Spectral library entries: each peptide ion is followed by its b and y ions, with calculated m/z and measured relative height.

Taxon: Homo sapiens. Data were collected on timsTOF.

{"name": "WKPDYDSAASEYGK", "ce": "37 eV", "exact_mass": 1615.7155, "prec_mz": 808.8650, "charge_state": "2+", "peak_mz": [812.378, 315.182, 1302.548, 690.325, 725.346, 496.240, 527.261, 1205.496, 927.405, 654.309, 805.352, 1090.469, 583.272, 1250.532], "relInt": [999, 992, 856, 774, 586, 518, 466, 451, 436, 406, 293, 285, 278, 218], "ion": ["y8", "b2", "y12", "b5", "y7", "y4", "b4", "y11", "y9", "y6", "b6", "y10", "y5", "b11"]}

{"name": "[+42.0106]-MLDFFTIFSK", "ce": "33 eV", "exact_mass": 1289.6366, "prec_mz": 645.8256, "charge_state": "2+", "peak_mz": [494.297, 402.169, 549.238, 742.413, 1117.593, 381.213, 1004.509, 595.345, 889.482], "relInt": [999, 880, 797, 701, 666, 547, 500, 416, 392], "ion": ["y4", "b3", "b4", "y6", "y9", "y3", "y8", "y5", "y7"]}

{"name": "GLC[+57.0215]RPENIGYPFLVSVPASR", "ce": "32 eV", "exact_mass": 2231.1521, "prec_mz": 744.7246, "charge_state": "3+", "peak_mz": [616.341, 488.285, 702.840, 715.410, 358.208, 629.306, 487.245, 430.241, 536.811, 703.396, 499.248, 580.779, 827.383, 808.916, 759.382, 1292.700, 618.343, 852.432, 529.309, 975.562, 1072.615, 997.488, 1160.552, 940.467, 828.494, 1257.604, 1616.825], "relInt": [999, 822, 795, 714, 709, 709, 666, 628, 596, 569, 548, 505, 494, 462, 451, 446, 419, 403, 370, 370, 290, 285, 285, 269, 252, 231, 134], "ion": ["y6", "y9(2+)", "b12(2+)", "y7", "y7(2+)", "b11(2+)", "b4", "y4", "y10(2+)", "y13(2+)", "b9(2+)", "b10(2+)", "b7", "b14(2+)", "b13(2+)", "y12", "y11(2+)", "b15(2+)", "y5", "y9", "y10", "b9", "b10", "b8", "y8", "b11", "b14"]}

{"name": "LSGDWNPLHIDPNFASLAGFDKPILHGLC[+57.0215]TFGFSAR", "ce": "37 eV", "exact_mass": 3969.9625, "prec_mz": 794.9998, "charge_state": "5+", "peak_mz": [480.257, 1104.075, 333.188, 683.340, 1147.591, 567.291, 1012.015, 373.172, 626.798, 945.425, 684.346, 1047.533, 1362.192, 909.970, 852.456, 883.431, 785.394, 1183.110, 788.409, 1248.601, 1478.757, 537.278, 559.251, 1252.589, 1115.530, 1365.673], "relInt": [999, 909, 894, 864, 774, 729, 706, 668, 631, 601, 579, 579, 556, 451, 436, 436, 428, 406, 390, 390, 390, 360, 353, 263, 248, 218], "ion": ["y4", "y20(2+)", "y3", "y12(2+)", "y21(2+)", "b10(2+)", "y18(2+)", "b4", "y11(2+)", "y8", "y6", "y19(2+)", "y25(2+)", "y16(2+)", "y15(2+)", "b8", "y7", "y22(2+)", "y14(2+)", "b11", "y13", "y5", "b5", "y11", "y10", "y12"]}

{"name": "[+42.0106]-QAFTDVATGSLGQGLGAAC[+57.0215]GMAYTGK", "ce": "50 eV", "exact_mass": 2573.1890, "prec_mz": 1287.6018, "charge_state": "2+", "peak_mz": [468.245, 704.325, 670.323, 1029.449, 887.375, 305.182, 605.257, 1256.576, 490.230, 727.344, 1441.656, 1190.569, 539.282, 1086.471, 775.362, 1020.463, 958.412, 876.410], "relInt": [999, 691, 511, 494, 459, 453, 401, 354, 349, 337, 331, 325, 302, 261, 215, 209, 180, 157], "ion": ["y4", "b6", "y6", "y10", "y8", "y3", "b5", "y13", "b4", "y7", "y15", "b12", "y5", "y11", "b7", "b10", "y9", "b8"]}

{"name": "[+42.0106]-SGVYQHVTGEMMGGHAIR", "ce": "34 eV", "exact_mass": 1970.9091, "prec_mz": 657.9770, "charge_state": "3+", "peak_mz": [248.653, 305.675, 610.342, 359.240, 893.430, 1159.535, 288.203, 762.364, 580.271, 843.896, 872.423, 496.299, 921.941, 1100.501, 286.140, 741.382, 371.195, 698.335, 457.722, 529.747, 550.754, 553.320, 577.262, 1001.466, 1231.541, 436.715, 629.805, 714.321, 813.389, 914.437, 486.233, 616.274, 971.458, 449.203, 1258.603, 501.236, 1058.487], "relInt": [999, 898, 820, 797, 690, 684, 678, 613, 606, 600, 571, 547, 547, 547, 535, 535, 523, 470, 446, 434, 434, 399, 369, 357, 351, 345, 333, 333, 327, 285, 274, 274, 262, 250, 190, 184, 166], "ion": ["y4(2+)", "y6(2+)", "y6", "y3", "y16(2+)", "y11", "y2", "y14(2+)", "y11(2+)", "y15(2+)", "y8", "y4", "y17(2+)", "b10", "b3", "y7", "y7(2+)", "y13(2+)", "b8(2+)", "y10(2+)", "b10(2+)", "y5", "b5", "y9", "b11", "y8(2+)", "y12(2+)", "b6", "b7", "b8", "b9(2+)", "b11(2+)", "b9", "b4", "y12", "y9(2+)", "y10"]}

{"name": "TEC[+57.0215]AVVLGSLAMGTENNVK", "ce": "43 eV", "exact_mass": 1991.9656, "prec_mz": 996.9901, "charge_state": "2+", "peak_mz": [761.379, 561.234, 603.310, 963.456, 892.419, 660.302, 773.386, 704.357, 1390.671, 1333.678, 391.128, 474.267, 462.165, 1633.756, 1076.541, 1101.561, 1220.594, 917.440, 1432.746], "relInt": [999, 837, 779, 747, 658, 560, 528, 520, 471, 406, 374, 374, 366, 349, 317, 317, 309, 284, 260], "ion": ["y7", "b5", "y5", "y9", "y8", "b6", "b7", "y6", "b14", "y13", "b3", "y4", "b4", "b16", "y10", "b11", "y12", "b9", "y14"]}

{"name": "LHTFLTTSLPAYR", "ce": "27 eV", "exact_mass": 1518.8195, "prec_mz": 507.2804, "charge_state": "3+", "peak_mz": [612.350, 409.219, 673.361, 706.388, 251.150, 713.398, 506.272, 619.356, 499.266, 814.446], "relInt": [999, 655, 509, 503, 463, 457, 404, 384, 311, 245], "ion": ["b5", "y3", "b12(2+)", "y6", "b2", "b6", "y4", "y5", "b4", "b7"]}

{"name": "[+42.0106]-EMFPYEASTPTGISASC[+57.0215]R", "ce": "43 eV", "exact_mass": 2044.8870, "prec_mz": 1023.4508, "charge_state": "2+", "peak_mz": [303.101, 710.285, 1136.536, 1098.445, 910.365, 750.356, 580.251, 839.328, 1596.732, 450.169, 547.222, 335.150, 1049.504, 493.219, 1336.616, 1207.574, 422.182, 997.397, 851.404, 1466.651, 693.335, 948.457], "relInt": [999, 920, 782, 769, 756, 703, 618, 572, 565, 519, 519, 493, 453, 440, 440, 342, 315, 309, 296, 296, 276, 276], "ion": ["b2", "b5", "y11", "b9", "b7", "y7", "y5", "b6", "y15", "b3", "b4", "y2", "y10", "y4", "y13", "y12", "y3", "b8", "y8", "b13", "y6", "y9"]}

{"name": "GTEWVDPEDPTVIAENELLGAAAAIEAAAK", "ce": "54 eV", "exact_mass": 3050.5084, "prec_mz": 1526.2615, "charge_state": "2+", "peak_mz": [744.425, 1029.416, 688.294, 914.389, 489.267, 1298.731, 886.499, 1326.585], "relInt": [999, 683, 463, 421, 337, 337, 252, 242], "ion": ["y8", "b9", "b6", "b8", "y5", "y14", "y10", "b12"]}

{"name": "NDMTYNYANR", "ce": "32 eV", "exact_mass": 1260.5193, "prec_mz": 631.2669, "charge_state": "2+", "peak_mz": [800.369, 637.305, 523.262, 901.416, 230.077, 361.118, 289.162, 360.199, 739.272, 1032.457, 902.335, 1147.484, 462.165, 625.229], "relInt": [999, 773, 645, 565, 536, 503, 485, 449, 306, 193, 168, 164, 139, 128], "ion": ["y6", "y5", "y4", "y7", "b2", "b3", "y2", "y3", "b6", "y8", "b7", "y9", "b4", "b5"]}

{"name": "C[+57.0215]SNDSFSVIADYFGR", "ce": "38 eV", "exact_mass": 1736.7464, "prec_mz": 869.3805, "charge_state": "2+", "peak_mz": [248.070, 728.336, 477.140, 1261.621, 1174.589, 1027.521, 657.299, 897.341, 379.209, 564.172, 542.272, 798.272, 1010.425, 940.489, 841.420], "relInt": [999, 802, 704, 636, 530, 522, 484, 484, 409, 409, 348, 333, 318, 288, 235], "ion": ["b2", "y6", "b4", "y11", "y10", "y9", "y5", "b8", "y3", "b5", "y4", "b7", "b9", "y8", "y7"]}

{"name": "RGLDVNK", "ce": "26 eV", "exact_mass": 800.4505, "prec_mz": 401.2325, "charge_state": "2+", "peak_mz": [327.214, 442.241, 475.251, 261.156, 360.224, 655.352, 541.309, 645.357], "relInt": [999, 995, 533, 487, 400, 383, 291, 162], "ion": ["b3", "b4", "y4", "y2", "y3", "b6", "b5", "y6"]}